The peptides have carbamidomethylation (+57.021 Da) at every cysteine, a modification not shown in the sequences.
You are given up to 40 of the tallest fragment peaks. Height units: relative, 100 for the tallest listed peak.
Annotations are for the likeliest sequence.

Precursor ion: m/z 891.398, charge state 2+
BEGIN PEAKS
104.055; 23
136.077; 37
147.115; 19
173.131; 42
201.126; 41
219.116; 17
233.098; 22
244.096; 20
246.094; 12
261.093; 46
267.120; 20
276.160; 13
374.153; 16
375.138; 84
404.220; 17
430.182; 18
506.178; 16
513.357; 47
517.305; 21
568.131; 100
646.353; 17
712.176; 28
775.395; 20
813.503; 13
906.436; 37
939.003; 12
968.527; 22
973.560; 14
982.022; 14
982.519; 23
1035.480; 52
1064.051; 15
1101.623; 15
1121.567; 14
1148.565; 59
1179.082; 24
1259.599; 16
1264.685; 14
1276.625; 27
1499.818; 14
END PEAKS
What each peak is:
104.055  immonium M
147.115  y1
233.098  a2
244.096  int EN
246.094  int NM
261.093  b2
276.160  y2
374.153  int NMQ
375.138  b3
404.220  y3
506.178  b4
517.305  y4
646.353  y5
775.395  y6
906.436  y7
1035.480  y8
1148.565  y9
1259.599  y10-NH3
1276.625  y10
Top candidate: MENMQLEMEELQEK
Match confidence: 90%
PTMs: none | Calculated mass: 1780.7682 Da | Bond coverage: 12 of 13 | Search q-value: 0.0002 | Source protein: Cell division protein ZapA (zapA, A0AAW9JSZ5) | Residues: 73-86

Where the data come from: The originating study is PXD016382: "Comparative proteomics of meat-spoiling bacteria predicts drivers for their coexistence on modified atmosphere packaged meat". Sample conditions: material: bacterial cells; medium: meat simulation medium; time: exponential growth phase. Protease used: trypsin. Mass spectrometer: Q Exactive HF-X. Fragmentation method: HCD.